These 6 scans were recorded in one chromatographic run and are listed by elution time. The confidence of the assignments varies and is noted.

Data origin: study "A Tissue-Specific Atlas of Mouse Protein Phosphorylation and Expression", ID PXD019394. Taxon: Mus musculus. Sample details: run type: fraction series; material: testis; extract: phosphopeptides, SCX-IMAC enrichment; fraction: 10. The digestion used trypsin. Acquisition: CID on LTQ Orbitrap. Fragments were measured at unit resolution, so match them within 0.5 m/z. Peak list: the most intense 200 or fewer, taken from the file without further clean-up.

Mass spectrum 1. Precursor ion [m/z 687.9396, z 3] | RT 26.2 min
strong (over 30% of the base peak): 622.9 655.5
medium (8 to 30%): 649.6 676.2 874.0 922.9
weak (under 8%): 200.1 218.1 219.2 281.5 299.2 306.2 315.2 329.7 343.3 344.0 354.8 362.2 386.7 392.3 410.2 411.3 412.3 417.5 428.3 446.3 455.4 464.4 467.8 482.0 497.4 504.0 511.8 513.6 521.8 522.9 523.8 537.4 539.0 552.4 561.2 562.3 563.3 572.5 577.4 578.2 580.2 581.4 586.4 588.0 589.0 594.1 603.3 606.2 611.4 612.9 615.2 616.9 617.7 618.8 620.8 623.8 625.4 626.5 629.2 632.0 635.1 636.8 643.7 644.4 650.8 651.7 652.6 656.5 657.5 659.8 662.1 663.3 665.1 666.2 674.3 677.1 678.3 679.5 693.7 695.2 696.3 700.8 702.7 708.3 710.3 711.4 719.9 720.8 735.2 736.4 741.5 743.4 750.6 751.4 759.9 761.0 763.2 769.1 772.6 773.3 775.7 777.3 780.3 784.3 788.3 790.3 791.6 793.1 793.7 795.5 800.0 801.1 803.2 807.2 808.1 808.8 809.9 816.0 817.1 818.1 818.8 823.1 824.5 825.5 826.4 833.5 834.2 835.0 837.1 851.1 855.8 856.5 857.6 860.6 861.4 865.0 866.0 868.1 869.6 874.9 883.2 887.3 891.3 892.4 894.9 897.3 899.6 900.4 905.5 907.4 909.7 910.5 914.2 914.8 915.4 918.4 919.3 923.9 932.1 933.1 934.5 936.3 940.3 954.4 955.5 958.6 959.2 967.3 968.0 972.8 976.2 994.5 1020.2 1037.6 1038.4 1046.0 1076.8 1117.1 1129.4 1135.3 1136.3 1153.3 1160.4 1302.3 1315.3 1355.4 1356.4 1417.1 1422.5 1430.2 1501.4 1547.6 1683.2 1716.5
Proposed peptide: KAVES(+79.97)T(+79.97)DEDHQTDLDAK
Estimated confidence: 0.99
Modified residues: phosphorylation on S5 and phosphorylation on T6
Elemental formula: C77H126N22O40P2
Bonds covered: 6 of 16
Species: Mus musculus
Residues whose order the peaks leave open: A2-T6, H10-D15, A16-K17
Annotation: 218.1 y2; 464.4 y8++; 521.8 y9++; 586.4 y10++; 643.7 y11++; 655.5 prec-H3PO4+++; 759.9 b13-H3PO4++; 769.1 y13-H3PO4++; 874.0 b15-H3PO4++ or y14-NH3++; 891.3 b7; 892.4 b7 M+1; 918.4 y16-H3PO4++; 922.9 b15++ or y15-H2O++; 967.3 y16++

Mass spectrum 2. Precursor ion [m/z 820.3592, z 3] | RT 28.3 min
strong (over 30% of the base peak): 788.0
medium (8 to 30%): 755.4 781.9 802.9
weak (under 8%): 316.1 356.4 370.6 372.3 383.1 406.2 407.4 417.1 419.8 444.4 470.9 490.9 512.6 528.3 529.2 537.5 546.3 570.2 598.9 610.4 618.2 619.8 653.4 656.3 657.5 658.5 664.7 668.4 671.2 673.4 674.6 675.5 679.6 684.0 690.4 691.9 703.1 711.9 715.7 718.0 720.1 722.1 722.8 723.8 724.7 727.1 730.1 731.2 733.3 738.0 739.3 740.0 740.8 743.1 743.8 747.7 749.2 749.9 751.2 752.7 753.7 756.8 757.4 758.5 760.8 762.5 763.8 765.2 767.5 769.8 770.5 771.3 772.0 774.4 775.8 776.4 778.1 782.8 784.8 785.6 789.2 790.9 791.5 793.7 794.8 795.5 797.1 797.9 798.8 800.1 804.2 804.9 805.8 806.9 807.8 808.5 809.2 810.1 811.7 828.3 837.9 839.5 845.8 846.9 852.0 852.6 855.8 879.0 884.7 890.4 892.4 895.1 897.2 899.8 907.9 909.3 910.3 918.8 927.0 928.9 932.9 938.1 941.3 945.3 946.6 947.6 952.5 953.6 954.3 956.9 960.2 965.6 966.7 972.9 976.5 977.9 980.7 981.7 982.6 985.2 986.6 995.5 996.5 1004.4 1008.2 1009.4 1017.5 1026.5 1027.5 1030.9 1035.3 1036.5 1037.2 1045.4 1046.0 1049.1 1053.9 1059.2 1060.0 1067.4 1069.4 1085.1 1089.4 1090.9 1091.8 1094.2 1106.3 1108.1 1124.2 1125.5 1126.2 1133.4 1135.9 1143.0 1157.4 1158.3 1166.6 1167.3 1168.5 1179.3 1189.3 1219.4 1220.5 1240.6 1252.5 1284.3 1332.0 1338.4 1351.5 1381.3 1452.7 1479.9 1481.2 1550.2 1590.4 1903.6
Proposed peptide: SS(+79.97)PKEEVASEPEEAAS(+79.97)PTTPKK
Estimated confidence: 0.45
Also possible: SSPKEEVAS(+79.97)EPEEAAS(+79.97)PTTPKK, 0.15; S(+79.97)SPKEEVASEPEEAAS(+79.97)PTTPKK, 0.10; SS(+79.97)PKEEVASEPEEAASPTT(+79.97)PKK, 0.05
These differ only in where the modification sits.
Annotation, assuming the first: 668.4 y12++; 671.2 y6; 727.1 b14-H3PO4++; 762.5 b15-H3PO4++; 772.0 b21+++; 775.8 b14++; 788.0 prec-H3PO4+++; 1026.5 b10-H3PO4; 1027.5 b10-H3PO4 M+1

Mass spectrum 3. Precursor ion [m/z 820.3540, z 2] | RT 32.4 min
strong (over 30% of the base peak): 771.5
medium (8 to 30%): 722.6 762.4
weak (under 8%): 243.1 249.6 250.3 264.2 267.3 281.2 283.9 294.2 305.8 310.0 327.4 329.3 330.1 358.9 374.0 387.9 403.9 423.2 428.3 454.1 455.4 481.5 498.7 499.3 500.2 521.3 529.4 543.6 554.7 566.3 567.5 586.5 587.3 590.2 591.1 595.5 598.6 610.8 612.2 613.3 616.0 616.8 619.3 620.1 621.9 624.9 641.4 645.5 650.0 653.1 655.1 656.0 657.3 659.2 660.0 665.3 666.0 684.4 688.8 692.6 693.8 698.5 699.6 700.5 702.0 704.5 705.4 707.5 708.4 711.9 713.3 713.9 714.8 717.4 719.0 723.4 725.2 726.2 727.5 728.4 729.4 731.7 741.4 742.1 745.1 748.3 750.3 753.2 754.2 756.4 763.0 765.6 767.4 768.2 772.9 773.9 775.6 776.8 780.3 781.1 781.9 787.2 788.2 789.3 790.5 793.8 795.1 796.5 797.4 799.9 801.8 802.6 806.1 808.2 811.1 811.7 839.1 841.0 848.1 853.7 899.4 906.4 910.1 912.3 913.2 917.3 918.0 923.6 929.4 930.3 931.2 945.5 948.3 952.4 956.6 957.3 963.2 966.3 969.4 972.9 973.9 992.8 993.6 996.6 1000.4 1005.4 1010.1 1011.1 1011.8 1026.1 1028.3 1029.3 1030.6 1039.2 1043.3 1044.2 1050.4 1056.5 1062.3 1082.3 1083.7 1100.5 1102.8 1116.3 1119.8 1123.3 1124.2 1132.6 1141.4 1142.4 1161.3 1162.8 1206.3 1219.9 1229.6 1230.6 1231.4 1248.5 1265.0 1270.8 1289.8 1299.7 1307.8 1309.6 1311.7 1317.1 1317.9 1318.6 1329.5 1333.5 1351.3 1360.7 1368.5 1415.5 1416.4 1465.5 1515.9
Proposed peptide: SHS(+79.97)ES(+79.97)PSRLPINR
Estimated confidence: 0.50
Also possible: SHSES(+79.97)PS(+79.97)RLPINR, 0.20; SHS(+79.97)ESPS(+79.97)RLPINR, 0.15
These differ only in where the modification sits.
Species: Mus musculus
Annotation, assuming the first: 499.3 y4; 500.2 y4 M+1; 612.2 y5; 613.3 y5 M+1; 616.0 y10-H2O++; 659.2 y11-H3PO4++; 708.4 y11++; 771.5 prec-H3PO4++; 1028.3 b8; 1029.3 b8 M+1; 1043.3 b9-H3PO4; 1044.2 b9-H3PO4 M+1; 1141.4 b9; 1142.4 b9 M+1

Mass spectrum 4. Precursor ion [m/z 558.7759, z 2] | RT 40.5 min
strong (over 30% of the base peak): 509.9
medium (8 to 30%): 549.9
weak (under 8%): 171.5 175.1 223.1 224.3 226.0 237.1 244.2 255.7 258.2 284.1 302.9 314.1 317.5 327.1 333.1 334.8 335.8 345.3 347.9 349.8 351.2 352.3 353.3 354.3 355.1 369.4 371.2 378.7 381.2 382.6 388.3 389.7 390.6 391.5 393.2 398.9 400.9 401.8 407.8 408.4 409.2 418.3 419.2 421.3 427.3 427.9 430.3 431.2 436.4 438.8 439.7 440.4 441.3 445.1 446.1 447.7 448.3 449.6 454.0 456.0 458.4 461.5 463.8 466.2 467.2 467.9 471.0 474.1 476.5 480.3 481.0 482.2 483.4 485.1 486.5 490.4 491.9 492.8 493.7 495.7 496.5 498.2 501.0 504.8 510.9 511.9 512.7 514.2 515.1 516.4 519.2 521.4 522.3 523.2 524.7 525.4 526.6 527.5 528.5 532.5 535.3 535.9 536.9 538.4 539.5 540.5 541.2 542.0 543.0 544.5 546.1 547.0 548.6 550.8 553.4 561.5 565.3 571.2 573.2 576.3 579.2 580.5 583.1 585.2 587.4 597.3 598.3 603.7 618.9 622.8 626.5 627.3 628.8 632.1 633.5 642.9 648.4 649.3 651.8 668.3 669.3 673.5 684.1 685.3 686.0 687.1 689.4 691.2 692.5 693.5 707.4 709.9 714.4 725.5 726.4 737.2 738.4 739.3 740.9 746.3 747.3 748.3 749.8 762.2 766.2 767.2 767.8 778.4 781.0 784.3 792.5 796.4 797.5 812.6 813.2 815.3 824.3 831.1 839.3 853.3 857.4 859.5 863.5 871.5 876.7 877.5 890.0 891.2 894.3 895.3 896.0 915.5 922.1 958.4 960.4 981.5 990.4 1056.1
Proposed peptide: RTLS(+79.97)IDKGF
Estimated confidence: 0.65
Also possible: RT(+79.97)LSIDKGF, 0.25
These differ only in where the modification sits.
Species: Mus musculus
Annotation, assuming the first: 476.5 b8++; 509.9 prec-H3PO4++; 549.9 prec-H2O++; 766.2 b6; 767.2 b6 M+1

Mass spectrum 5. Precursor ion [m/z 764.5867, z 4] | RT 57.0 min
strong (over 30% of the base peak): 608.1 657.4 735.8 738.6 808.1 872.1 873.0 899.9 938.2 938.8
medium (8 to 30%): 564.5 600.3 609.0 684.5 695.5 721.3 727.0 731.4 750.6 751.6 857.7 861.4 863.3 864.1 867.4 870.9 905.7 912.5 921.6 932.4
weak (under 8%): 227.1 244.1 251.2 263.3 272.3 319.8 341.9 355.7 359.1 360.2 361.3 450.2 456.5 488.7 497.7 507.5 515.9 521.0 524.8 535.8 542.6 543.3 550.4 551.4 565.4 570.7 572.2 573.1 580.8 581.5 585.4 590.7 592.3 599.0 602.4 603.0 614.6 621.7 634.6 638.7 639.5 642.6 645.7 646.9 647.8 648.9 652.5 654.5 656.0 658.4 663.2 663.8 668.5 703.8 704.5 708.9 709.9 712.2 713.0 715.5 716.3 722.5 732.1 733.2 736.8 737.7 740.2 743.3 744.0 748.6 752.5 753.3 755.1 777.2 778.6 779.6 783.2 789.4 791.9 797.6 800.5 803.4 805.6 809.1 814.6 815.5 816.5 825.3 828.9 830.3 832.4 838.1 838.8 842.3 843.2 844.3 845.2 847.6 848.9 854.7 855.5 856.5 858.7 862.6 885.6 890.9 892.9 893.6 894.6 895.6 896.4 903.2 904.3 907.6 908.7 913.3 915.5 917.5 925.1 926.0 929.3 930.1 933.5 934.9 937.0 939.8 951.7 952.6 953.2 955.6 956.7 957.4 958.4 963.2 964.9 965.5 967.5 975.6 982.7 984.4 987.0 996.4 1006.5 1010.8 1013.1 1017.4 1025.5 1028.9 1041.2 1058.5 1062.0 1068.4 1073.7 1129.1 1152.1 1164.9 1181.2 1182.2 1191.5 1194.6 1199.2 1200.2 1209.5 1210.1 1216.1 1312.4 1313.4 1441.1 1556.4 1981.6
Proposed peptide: DQDS(+79.97)SDDERALEDWVSSETTALPRPR
Estimated confidence: 0.65
Also possible: DQDSS(+79.97)DDERALEDWVSSETTALPRPR, 0.35
These differ only in where the modification sits.
Species: Mus musculus
Annotation, assuming the first: 244.1 b2; 319.8 y5++; 359.1 b3; 360.2 b3 M+1; 551.4 b10-H3PO4++; 564.5 y10++ or b9++; 600.3 b10++; 608.1 y11++ or b11-H3PO4++; 695.5 y18+++; 721.3 b12++; 738.6 y19+++; 750.6 y13++; 808.1 y14++; 843.2 b7; 867.4 y23-H3PO4+++; 872.1 b14++; 899.9 y23+++; 905.7 y24-H3PO4+++; 912.5 b15-H2O++; 921.6 b15++; 932.4 y24-H2O+++ or y24-NH3+++; 938.2 y24+++; 1199.2 b10; 1200.2 b10 M+1; 1209.5 b21++

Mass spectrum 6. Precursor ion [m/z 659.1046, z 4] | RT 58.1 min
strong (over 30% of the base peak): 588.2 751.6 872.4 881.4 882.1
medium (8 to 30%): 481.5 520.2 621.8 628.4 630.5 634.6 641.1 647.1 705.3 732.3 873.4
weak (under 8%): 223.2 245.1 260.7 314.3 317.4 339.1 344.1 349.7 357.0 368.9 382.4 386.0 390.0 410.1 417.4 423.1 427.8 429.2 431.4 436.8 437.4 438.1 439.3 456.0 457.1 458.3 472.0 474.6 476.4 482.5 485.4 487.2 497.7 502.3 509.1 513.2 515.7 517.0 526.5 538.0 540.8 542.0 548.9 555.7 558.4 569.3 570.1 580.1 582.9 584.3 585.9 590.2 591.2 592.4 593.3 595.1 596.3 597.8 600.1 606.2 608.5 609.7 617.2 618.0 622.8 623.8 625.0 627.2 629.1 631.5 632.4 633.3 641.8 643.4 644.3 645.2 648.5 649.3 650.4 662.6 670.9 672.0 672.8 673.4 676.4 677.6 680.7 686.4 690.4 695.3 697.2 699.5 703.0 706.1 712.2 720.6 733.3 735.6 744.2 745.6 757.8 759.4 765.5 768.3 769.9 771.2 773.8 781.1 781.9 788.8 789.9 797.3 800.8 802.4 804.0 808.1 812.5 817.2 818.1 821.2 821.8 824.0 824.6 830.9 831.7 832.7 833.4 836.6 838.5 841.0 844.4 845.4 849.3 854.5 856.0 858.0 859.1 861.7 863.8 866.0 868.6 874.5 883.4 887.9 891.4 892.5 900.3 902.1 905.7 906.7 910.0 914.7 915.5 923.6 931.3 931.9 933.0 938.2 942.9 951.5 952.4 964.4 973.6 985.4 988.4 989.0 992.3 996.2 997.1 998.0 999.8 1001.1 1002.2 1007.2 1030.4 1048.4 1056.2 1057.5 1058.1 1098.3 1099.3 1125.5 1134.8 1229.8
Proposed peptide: GEKPFVLTPELS(+79.97)PGKLQVLPFEK
Estimated confidence: 0.99
Modified residues: phosphorylation on S12
Elemental formula: C121H194N27O36P
Bonds covered: 5 of 22
Species: Mus musculus
Residues whose order the peaks leave open: G1-L7, P9-S12, P13-Q17, V18-L19, P20-K23
Annotation: 520.2 y4; 588.2 y15+++; 621.8 y16+++; 628.4 y11++; 641.1 b12-H3PO4++ or b6-NH3; 705.3 b19+++ or b20-H3PO4+++; 732.3 y6; 733.3 y6 M+1; 771.2 b7; 781.9 b15-H3PO4++; 872.4 b8; 873.4 b8 M+1; 881.4 y15++; 931.9 y16++